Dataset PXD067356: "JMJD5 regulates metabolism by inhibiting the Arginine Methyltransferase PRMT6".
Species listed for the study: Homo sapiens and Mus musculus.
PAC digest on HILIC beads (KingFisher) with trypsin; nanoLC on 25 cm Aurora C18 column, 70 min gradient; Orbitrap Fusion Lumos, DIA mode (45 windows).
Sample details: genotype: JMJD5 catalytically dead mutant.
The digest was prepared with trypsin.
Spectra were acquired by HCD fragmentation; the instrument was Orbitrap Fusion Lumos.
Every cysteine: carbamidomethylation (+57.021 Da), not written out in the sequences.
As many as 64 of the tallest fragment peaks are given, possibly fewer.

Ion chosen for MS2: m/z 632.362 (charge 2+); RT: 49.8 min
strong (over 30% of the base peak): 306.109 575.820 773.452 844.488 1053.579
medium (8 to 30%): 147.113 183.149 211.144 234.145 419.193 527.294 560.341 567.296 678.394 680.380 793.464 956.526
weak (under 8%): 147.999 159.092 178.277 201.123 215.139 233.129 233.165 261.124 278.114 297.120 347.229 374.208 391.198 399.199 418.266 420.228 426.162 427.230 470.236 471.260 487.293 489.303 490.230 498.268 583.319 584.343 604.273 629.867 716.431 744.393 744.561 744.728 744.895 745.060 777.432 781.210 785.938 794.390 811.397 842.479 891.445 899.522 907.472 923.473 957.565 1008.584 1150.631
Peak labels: 147.113 y1, 420.228 y3, 567.296 y4, 680.380 y5, 793.464 y6, 956.526 y7, 1053.579 y8, 527.294 y8++, 1150.631 y9, 575.820 y9++, 211.144 b2, 471.260 b4, 584.343 b5, 183.149 a2, 233.129 internal-PY-CO, 261.124 internal-PY, 374.208 internal-PYL, 487.293 internal-PYLI, 794.390 internal-PYLIFC
Candidate: LPPYLIFCIK
Confidence: high
Not ruled out: none
Modified residues: only the fixed ones; Chemical formula: C63H98N12O13S; Matched intensity: 51%; Bond coverage: 8 of 9; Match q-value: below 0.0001; Observed mass: 1262.709 Da; Residues whose order the peaks leave open: C8-I9